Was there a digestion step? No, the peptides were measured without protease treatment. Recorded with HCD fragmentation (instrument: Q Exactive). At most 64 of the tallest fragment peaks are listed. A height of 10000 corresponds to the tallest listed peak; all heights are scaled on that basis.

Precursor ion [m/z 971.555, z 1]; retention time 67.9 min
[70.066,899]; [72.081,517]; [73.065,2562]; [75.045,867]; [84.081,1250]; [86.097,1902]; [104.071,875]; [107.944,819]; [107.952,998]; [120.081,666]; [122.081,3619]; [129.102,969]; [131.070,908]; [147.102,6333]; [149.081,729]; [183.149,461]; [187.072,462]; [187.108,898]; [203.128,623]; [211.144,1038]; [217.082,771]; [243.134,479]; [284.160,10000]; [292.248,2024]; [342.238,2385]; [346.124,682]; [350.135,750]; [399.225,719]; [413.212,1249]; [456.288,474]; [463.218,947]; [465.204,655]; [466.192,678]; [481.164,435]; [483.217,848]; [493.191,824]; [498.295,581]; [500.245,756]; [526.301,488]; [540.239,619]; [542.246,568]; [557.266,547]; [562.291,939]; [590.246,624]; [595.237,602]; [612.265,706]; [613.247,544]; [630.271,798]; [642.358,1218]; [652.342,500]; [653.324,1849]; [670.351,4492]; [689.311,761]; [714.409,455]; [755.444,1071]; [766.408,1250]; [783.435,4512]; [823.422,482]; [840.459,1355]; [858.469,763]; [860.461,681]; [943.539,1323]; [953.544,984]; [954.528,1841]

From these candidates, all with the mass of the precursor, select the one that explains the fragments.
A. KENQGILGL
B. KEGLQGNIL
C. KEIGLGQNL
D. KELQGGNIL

A.

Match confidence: 0.95
Fragment matches: 84.081 is imm(K-NH3); 86.097 is imm(L/I); 413.212 is internal NQGI; 483.217 is b4-NH3; 500.245 is b4; 540.239 is b5-NH3; 557.266 is b5; 642.358 is a6; 652.342 is b6-H2O; 653.324 is b6-NH3; 670.351 is b6; 714.409 is y7; 755.444 is a7; 766.408 is b7-NH3; 783.435 is b7; 823.422 is b8-NH3; 840.459 is b8; 953.544 is precursor-H2O; 954.528 is precursor-NH3
Likely also present: SEEFPVPPA, 1+, precursor 972.47. Ions: 187.108 is y2; 217.082 is b2; 284.160 is y3; 346.124 is b3; 493.191 is b4; 590.246 is b5; 689.311 is b6